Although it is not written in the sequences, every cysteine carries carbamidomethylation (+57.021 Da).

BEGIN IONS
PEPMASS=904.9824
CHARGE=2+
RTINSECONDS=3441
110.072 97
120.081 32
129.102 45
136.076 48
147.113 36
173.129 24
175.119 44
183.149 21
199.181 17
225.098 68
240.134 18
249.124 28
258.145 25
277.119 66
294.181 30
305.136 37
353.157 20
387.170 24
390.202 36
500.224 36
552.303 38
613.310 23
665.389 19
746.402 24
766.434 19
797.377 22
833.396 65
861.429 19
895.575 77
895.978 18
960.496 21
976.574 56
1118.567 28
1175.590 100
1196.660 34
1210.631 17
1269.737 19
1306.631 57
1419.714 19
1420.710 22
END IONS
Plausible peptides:
- HSQFIGYPITLYIEK	35%
- HSQFIGYPITLYLEK	30%
- HSQFLGYPITLYLEK	30%
I/L variants: identical fragment masses.
Ion assignments for the leading candidate: 110.072 [imm H], 120.081 [imm F], 129.102 [y(1)-H2O], 136.076 [imm Y], 147.113 [y(1)], 225.098 [b(2)], 258.145 [y(2)-H2O], 353.157 [b(3)], 500.224 [b(4)], 552.303 [y(4)], 613.310 [b(5)], 665.389 [y(5)], 766.434 [y(6)], 833.396 [b(7)], 895.978 [precursor-H2O 2+], 976.574 [y(8)], 1196.660 [y(10)]

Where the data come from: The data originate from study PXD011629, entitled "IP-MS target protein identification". Recorded for this sample: material: SDS-PAGE gel band of immunoprecipitate; treatment: immunoprecipitation with monoclonal antibody; extract: antibody pull-down, in-gel digest. Protease: trypsin. Precursor fragmentation: HCD.